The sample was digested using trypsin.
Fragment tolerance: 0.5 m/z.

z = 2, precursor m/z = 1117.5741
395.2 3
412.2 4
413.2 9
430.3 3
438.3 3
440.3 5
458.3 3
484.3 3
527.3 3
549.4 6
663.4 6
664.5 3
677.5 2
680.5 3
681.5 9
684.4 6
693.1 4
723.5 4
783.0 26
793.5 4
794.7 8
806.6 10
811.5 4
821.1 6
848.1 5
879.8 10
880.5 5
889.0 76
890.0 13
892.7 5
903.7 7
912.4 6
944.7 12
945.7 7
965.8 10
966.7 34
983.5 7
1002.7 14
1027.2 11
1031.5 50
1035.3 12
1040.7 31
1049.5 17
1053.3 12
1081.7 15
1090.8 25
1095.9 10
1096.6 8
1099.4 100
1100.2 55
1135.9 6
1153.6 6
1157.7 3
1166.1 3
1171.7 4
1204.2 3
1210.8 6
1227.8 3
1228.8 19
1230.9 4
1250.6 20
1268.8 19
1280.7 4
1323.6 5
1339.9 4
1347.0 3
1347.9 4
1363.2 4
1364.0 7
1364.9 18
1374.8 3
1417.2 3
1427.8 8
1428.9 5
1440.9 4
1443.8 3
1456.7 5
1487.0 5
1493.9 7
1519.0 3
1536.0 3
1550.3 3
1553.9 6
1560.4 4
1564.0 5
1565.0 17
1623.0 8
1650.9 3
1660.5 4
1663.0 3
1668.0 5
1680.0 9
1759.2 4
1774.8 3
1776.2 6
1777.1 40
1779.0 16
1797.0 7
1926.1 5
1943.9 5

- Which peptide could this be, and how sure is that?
  ETGGLPDAEK[Label:13C(6)15N(2)]FDTAINEFK[Label:13C(6)15N(2)]K[Label:13C(6)15N(2)]
Reliability: confident

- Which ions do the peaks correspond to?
  - 889.0: y15++
- 1777.1: y15
- 966.7: y8
- 1040.7: b19++
- 783.0: y13++
- 1250.6: b12-H2O
- 1228.8: y10
- 1268.8: b12
- 1364.9: y11
- 1565.0: y13
- 1779.0: b17-H2O
- 1081.7: y9
- 1002.7: y18++
- 1053.3: y19++
- 681.5: y5
- 1680.0: y14
- 794.7: y6
- 1797.0: b17
- 1493.9: y12
- 663.4: y5-H2O
- 1553.9: b15
- 1210.8: y10-H2O
- 1153.6: b11
- 440.3: b5-H2O
- 1926.1: b18-H2O
- 1668.0: b16
- 1347.9: y11-NH3
- 1440.9: b14
- 723.5: b8-H2O
- 1536.0: b15-H2O
- 438.3: y3
- 458.3: b5
- 1347.0: y11-H2O
- 527.3: a6
- 1650.9: b16-NH3
- 1663.0: y14-NH3
- 430.3: a5

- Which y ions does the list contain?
  y3, y5, y6, y8, y9, y10, y11, y12, y13, y14, y15, y18 and y19.

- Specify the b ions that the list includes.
  b5, b11, b12, b14, b15, b16, b17 and b19.

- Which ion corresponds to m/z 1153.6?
  Identity of m/z 1153.6: b11 - the first 11 residues (ETGGLPDAEKF), charge 1+.